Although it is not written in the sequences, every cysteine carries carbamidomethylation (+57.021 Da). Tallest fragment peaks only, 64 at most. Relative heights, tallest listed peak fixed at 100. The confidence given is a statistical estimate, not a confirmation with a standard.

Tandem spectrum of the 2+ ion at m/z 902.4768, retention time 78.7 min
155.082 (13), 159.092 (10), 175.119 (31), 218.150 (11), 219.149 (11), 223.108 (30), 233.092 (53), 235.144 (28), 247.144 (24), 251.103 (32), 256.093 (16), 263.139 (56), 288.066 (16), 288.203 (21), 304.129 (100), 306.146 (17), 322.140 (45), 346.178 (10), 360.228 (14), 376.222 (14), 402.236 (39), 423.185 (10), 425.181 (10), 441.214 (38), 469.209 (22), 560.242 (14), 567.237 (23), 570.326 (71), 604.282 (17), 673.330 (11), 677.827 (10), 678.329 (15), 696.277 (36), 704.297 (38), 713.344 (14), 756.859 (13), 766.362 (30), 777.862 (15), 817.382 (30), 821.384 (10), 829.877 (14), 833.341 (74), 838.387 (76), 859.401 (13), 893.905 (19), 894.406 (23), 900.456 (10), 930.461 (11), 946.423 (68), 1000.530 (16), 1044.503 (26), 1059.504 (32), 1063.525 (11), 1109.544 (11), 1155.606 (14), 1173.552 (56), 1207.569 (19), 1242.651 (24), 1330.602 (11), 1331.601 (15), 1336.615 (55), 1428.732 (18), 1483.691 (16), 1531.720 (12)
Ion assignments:
218.15 y2 +AK
1242.65 y12
1428.73 y13 +W
263.14 b2 +YV
376.22 b3 +I
817.38 b7-18
235.14 a2
159.09 immonium W
Top candidate: YVIWSADMSHVALLAK
Chance of being right: 90%
Monoisotopic mass: 1802.9389 Da
Backbone bonds with an ion: 4 of 15
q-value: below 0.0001
Protein's organism: Bos taurus
Precursor neutral mass: 1802.939 Da

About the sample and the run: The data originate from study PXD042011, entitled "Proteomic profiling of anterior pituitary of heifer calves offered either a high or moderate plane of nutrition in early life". Species of origin: Bos taurus. Sample details: material: anterior pituitary; time: 21 weeks of age. Peptides were generated by digestion with trypsin. The mass spectrometer used was Q Exactive HF, with HCD as the fragmentation method.